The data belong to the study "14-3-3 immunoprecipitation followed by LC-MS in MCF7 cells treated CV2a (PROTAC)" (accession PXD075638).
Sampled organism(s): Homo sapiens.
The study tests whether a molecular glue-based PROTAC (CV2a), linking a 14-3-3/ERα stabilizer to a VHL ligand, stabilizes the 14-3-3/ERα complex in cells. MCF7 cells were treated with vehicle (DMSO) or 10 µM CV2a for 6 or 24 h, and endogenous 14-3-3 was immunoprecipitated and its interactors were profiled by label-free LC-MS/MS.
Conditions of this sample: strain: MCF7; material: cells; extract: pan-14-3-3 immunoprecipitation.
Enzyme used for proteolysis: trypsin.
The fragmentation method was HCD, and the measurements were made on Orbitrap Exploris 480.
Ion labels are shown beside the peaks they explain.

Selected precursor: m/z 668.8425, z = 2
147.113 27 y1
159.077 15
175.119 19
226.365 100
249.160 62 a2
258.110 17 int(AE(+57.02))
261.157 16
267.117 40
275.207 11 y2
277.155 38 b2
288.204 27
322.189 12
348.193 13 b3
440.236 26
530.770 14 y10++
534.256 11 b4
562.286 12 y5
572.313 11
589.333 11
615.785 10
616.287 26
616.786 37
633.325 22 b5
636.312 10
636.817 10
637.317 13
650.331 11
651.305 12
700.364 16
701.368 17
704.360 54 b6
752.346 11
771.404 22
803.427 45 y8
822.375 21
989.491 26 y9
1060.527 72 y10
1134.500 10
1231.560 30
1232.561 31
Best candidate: YLAE(+57.02)VAAGDDKK
Certainty: 0.90
PTMs: carbamidomethylation on E4 | Chemical formula: C58H93N15O21 | Monoisotopic mass: 1335.6670 Da | Matched intensity: 43% | Backbone bonds with an ion: 8 of 11 | Species: Homo sapiens | Order taken from the database: Y1-L2, G8-D10